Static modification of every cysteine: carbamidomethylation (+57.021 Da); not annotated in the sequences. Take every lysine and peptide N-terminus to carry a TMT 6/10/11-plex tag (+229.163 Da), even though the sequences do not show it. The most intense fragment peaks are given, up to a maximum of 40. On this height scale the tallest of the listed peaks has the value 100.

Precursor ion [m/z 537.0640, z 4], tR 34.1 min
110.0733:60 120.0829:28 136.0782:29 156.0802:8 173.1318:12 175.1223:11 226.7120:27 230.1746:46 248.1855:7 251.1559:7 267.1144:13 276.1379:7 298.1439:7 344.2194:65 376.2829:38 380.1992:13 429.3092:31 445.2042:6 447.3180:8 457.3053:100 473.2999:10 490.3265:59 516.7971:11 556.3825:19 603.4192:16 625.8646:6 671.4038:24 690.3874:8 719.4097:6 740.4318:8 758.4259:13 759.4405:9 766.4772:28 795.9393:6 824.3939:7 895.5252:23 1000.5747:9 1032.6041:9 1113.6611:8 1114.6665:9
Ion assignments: 110.0733 Imm-H | 136.0782 Imm-Y | 230.1746 intact tag | 251.1559 internal LH | 267.1144 internal HE | 344.2194 b(1) | 376.2829 y(1) | 380.1992 internal ELH | 429.3092 a(2) | 445.2042 internal DSLE | 457.3053 b(2) | 473.2999 y(2)-NH3 | 490.3265 y(2) | 516.7971 y(6)++ | 556.3825 b(3) | 603.4192 y(3) | 625.8646 b(9)++ | 671.4038 b(4) | 690.3874 b(10)++ | 740.4318 b(5)-H2O | 758.4259 b(5) | 759.4405 b(5) 13C | 766.4772 y(4) | 895.5252 y(5) | 1000.5747 b(7) | 1032.6041 y(6) | 1113.6611 b(8) | 1114.6665 b(8) 13C
Proposed peptide: NLVDSLELHEYINK (confidence 99%)
PTMs: only the fixed ones
Elemental formula: C91[13C]8H159N21[15N]2O29
Calculated mass: 2144.1883 Da
Precursor mass error: +18.0 ppm
Share of listed intensity explained: 83%
Bond coverage: 12 of 13
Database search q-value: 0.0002
Neutral mass: 2144.227 Da
Order taken from the database: L6-E7

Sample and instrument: The sample material stems from Arabidopsis thaliana. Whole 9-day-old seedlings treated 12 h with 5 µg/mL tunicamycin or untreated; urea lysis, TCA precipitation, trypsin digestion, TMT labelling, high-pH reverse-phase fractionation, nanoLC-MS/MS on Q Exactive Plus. The sample: material: whole seedlings. Peptides were generated by digestion with trypsin. Fragmentation was done with HCD.